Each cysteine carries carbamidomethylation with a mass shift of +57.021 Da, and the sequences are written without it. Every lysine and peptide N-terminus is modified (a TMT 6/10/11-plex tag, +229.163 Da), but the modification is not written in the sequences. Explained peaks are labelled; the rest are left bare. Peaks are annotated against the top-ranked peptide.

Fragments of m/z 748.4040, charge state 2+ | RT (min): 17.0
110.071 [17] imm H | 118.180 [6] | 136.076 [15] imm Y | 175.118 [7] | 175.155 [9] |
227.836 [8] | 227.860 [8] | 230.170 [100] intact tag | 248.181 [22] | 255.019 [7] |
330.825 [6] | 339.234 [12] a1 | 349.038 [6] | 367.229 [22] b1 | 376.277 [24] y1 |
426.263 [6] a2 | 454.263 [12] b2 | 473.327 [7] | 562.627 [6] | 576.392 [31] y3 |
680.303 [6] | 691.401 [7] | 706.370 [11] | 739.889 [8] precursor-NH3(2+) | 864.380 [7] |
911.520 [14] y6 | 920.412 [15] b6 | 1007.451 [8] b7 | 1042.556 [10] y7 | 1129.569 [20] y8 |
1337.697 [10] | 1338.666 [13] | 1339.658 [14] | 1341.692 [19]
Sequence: HSMGYDSLK
Reliability: confident
Share of listed intensity explained: 63% | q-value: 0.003 | From protein: Neuroserpin (SERPINI1, Q99574) | Protein's organism: Homo sapiens | Neutral mass: 1494.793 Da

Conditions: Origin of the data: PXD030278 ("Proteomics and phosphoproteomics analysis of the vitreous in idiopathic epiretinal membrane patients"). Taxon: Homo sapiens. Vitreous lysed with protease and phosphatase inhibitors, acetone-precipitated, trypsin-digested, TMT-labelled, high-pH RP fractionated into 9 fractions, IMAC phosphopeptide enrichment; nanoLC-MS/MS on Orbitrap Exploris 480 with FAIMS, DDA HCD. Recorded for this sample: material: vitreous humor. Enzymatic digestion was performed using trypsin. Fragmentation: HCD; instrument: Orbitrap Exploris 480.